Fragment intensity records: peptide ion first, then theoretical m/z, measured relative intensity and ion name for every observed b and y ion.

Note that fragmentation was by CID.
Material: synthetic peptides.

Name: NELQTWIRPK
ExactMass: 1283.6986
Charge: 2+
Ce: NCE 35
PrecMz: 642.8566
1138.600 <0.02> "b9", 1041.620 <0.75> "y8", 928.536 <0.71> "y7", 885.446 <0.06> "b7", 800.478 <1.00> "y6", 772.362 <0.06> "b6", 699.430 <0.56> "y5", 586.283 <0.14> "b5",
585.835 <0.09> "y9++", 569.804 <0.08> "b9++", 521.277 <0.69> "b8++", 513.351 <0.46> "y4", 485.235 <0.07> "b4", 464.772 <0.05> "y7++", 400.267 <0.47> "y3", 357.177 <0.36> "b3",
244.093 <0.40> "b2"
$$$$

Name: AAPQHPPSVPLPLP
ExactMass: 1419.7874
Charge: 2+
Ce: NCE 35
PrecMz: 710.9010
1305.731 <0.02> "b13", 1095.595 <0.33> "b11", 916.550 <0.07> "y9", 885.458 <0.23> "b9", 675.382 <0.02> "y13++", 653.369 <1.00> "b13++", 639.864 <0.40> "y12++", 635.413 <0.02> "y6",
596.827 <0.04> "b12++", 548.301 <0.03> "b11++", 536.344 <0.18> "y5", 505.252 <0.06> "b5", 326.207 <0.12> "y3"
$$$$

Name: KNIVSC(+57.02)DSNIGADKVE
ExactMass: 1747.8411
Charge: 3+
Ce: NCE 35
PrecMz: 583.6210
1018.462 <0.09> "b9", 904.419 <0.03> "b8", 845.436 <0.01> "y8", 817.387 <0.03> "b7", 810.880 <0.06> "y15++", 801.401 <0.98> "b15++", 753.859 <0.04> "y14++", 751.867 <0.23> "b14++",
731.393 <0.07> "y7", 702.360 <0.02> "b6", 697.317 <0.03> "y13++", 687.820 <0.03> "b13++", 647.783 <0.10> "y12++", 630.306 <0.08> "b12++", 618.309 <1.00> "y6", 604.267 <0.03> "y11++",
594.788 <0.06> "b11++", 566.277 <0.70> "b10++", 561.288 <0.14> "y5", 542.330 <0.03> "b5", 524.251 <0.02> "y10++", 509.735 <0.15> "b9++", 490.251 <0.10> "y4", 466.738 <0.02> "y9++",
455.298 <0.10> "b4", 452.713 <0.02> "b8++", 423.222 <0.02> "y8++", 375.224 <0.02> "y3", 366.200 <0.06> "y7++", 356.229 <0.02> "b3", 247.129 <0.02> "y2", 245.629 <0.02> "y4++"
$$$$

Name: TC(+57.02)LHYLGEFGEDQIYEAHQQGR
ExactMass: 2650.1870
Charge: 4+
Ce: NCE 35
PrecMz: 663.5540
1178.530 <0.02> "b10", 1121.508 <0.06> "b9", 1101.544 <0.01> "y9", 988.958 <0.01> "y17++", 988.460 <0.02> "y8", 978.428 <0.02> "b16++", 974.440 <0.22> "b8", 932.416 <0.19> "y16++",
913.906 <0.02> "b15++", 903.906 <0.07> "y15++", 850.720 <0.07> "y21+++", 845.397 <0.08> "b7", 839.384 <0.40> "y14++", 832.375 <0.15> "b14++", 826.366 <0.02> "b21+++", 825.396 <0.03> "y7",
807.359 <0.02> "b20+++", 797.377 <0.24> "y20+++", 788.376 <0.08> "b6", 775.833 <0.06> "b13++", 765.850 <1.00> "y13++", 759.682 <0.02> "y19+++", 737.339 <0.18> "y12++", 721.986 <0.03> "b18+++",
713.996 <0.03> "y18+++", 711.803 <0.09> "b12++", 696.354 <0.03> "y6", 675.292 <0.03> "b5", 672.818 <0.28> "y11++", 654.290 <0.37> "b11++", 625.316 <0.05> "y5", 621.947 <0.03> "y16+++",
615.305 <0.18> "y10++", 602.940 <0.02> "y15+++", 589.769 <0.08> "b10++", 561.258 <0.22> "b9++", 559.925 <0.49> "y14+++", 551.275 <0.17> "y9++", 512.229 <0.04> "b4", 510.903 <0.08> "y13+++",
494.733 <0.33> "y8++", 488.258 <0.17> "y4", 448.881 <0.04> "y11+++", 423.202 <0.03> "b7++", 413.202 <0.06> "y7++", 394.692 <0.05> "b6++", 375.170 <0.02> "b3", 360.199 <0.02> "y3",
348.680 <0.04> "y6++", 313.162 <0.04> "y5++", 262.086 <0.02> "b2", 244.632 <0.02> "y4++"
$$$$

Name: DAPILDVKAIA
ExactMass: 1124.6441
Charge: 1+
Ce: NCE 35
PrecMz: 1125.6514
1036.604 <1.00> "b10", 1010.624 <0.10> "y10", 939.587 <0.06> "y9", 923.520 <0.49> "b9", 852.483 <0.03> "b8", 729.451 <0.01> "y7", 724.388 <0.21> "b7", 625.319 <0.04> "b6",
510.292 <0.05> "b5", 501.340 <0.03> "y5", 402.271 <0.03> "y4"
$$$$

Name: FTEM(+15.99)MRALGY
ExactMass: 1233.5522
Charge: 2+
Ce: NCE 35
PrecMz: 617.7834
1087.491 <0.03> "y9", 1053.486 <0.21> "b9", 996.464 <1.00> "b8", 986.443 <0.34> "y8", 883.380 <0.30> "b7", 857.401 <0.20> "y7", 812.343 <0.21> "b6", 710.365 <0.18> "y6",
656.242 <0.07> "b5", 579.325 <0.22> "y5", 544.249 <0.08> "y9++", 527.246 <0.50> "b9++", 525.201 <0.08> "b4", 498.736 <0.40> "b8++", 493.725 <0.16> "y8++", 442.194 <0.08> "b7++",
423.224 <0.08> "y4", 406.675 <0.03> "b6++", 378.166 <0.04> "b3", 352.187 <0.09> "y3", 249.123 <0.08> "b2", 239.103 <0.45> "y2", 182.081 <0.07> "y1"
$$$$

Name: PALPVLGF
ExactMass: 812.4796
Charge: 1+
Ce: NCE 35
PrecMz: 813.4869
648.408 <0.37> "b7", 645.397 <0.21> "y6", 591.386 <0.79> "b6", 532.313 <1.00> "y5", 478.302 <0.25> "b5", 379.234 <0.03> "b4", 336.192 <0.07> "y3", 282.181 <0.06> "b3"
$$$$

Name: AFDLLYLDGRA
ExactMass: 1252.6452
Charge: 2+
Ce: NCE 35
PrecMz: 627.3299
1035.547 <0.09> "y9", 1008.504 <0.03> "b9", 951.482 <0.05> "b8", 920.520 <0.04> "y8", 836.455 <0.35> "b7", 807.436 <0.23> "y7", 723.371 <0.31> "b6", 694.352 <0.77> "y6",
591.811 <0.04> "y10++", 582.806 <1.00> "b10++", 560.308 <0.46> "b5", 531.289 <0.38> "y5", 518.277 <0.02> "y9++", 447.224 <0.12> "b4", 418.204 <0.40> "y4", 334.140 <0.11> "b3",
303.178 <0.07> "y3", 246.156 <0.02> "y2", 219.113 <0.02> "b2"
$$$$

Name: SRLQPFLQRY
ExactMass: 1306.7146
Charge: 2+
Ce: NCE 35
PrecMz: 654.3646
1064.589 <0.32> "y8", 970.547 <0.24> "b8", 951.505 <0.16> "y7", 842.488 <0.32> "b7", 823.446 <1.00> "y6", 729.404 <0.20> "b6", 726.393 <0.04> "y5", 610.849 <0.04> "y9++",
579.325 <0.08> "y4", 563.828 <0.44> "b9++", 485.777 <0.12> "b8++", 485.283 <0.48> "b4", 466.241 <0.08> "y3", 357.224 <0.12> "b3", 338.182 <0.04> "y2", 244.140 <0.12> "b2"
$$$$

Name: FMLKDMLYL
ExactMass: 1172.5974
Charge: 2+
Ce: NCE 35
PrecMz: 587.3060
1042.510 <0.50> "b8", 1026.536 <0.02> "y8", 895.496 <0.55> "y7", 879.447 <1.00> "b7", 782.412 <0.13> "y6", 766.363 <0.08> "b6", 654.317 <0.02> "y5", 635.322 <0.02> "b5",
539.290 <0.02> "y4", 521.759 <0.96> "b8++", 520.295 <0.06> "b4", 448.252 <0.01> "y7++", 440.227 <0.04> "b7++", 408.249 <0.04> "y3", 392.200 <0.08> "b3", 295.165 <0.45> "y2",
279.116 <0.21> "b2"
$$$$

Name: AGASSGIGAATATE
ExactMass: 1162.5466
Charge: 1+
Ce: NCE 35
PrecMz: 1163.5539
1035.495 <0.07> "y12", 1016.501 <0.64> "b13", 964.458 <0.16> "y11", 915.453 <1.00> "b12", 877.426 <0.22> "y10", 844.416 <0.52> "b11", 790.394 <0.36> "y9", 743.368 <0.53> "b10",
733.373 <0.05> "y8", 672.331 <0.36> "b9", 620.289 <0.22> "y7", 601.294 <0.07> "b8", 563.267 <0.03> "y6", 544.273 <0.16> "b7"
$$$$

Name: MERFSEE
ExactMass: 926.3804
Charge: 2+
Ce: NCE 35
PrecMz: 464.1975
796.347 <0.23> "y6", 780.334 <1.00> "b6", 667.305 <0.38> "y5", 651.292 <0.35> "b5", 564.260 <0.15> "b4", 511.203 <0.11> "y4", 417.191 <0.19> "b3", 398.677 <0.18> "y6++",
390.671 <0.37> "b6++", 364.135 <0.08> "y3", 277.103 <0.08> "y2", 261.090 <0.14> "b2", 148.060 <0.28> "y1"
$$$$

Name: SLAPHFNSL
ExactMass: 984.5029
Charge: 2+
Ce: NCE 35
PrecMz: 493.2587
854.416 <0.18> "b8", 785.394 <1.00> "y7", 767.383 <0.27> "b7", 714.357 <0.51> "y6", 653.341 <0.04> "b6", 617.304 <0.04> "y5", 506.272 <0.03> "b5", 480.245 <0.02> "y4",
449.743 <0.15> "y8++", 427.711 <0.42> "b8++", 393.201 <0.24> "y7++", 384.195 <0.04> "b7++", 369.213 <0.05> "b4", 357.682 <0.03> "y6++", 333.177 <0.02> "y3", 272.160 <0.24> "b3",
253.640 <0.01> "b5++", 219.134 <0.15> "y2", 201.123 <0.48> "b2"
$$$$

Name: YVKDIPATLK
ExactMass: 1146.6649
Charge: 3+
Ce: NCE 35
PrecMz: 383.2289
619.345 <0.40> "b5", 529.334 <0.48> "y5", 506.261 <0.14> "b4", 492.808 <0.06> "y9++", 443.274 <0.19> "y8++", 432.282 <0.28> "y4", 394.221 <0.07> "b7++", 361.245 <0.13> "y3",
358.703 <0.17> "b6++", 321.713 <0.01> "y6++", 310.176 <0.12> "b5++", 265.171 <1.00> "y5++", 263.139 <0.06> "b2", 260.197 <0.01> "y2", 253.634 <0.02> "b4++", 147.113 <0.02> "y1",
130.602 <0.01> "y2++"
$$$$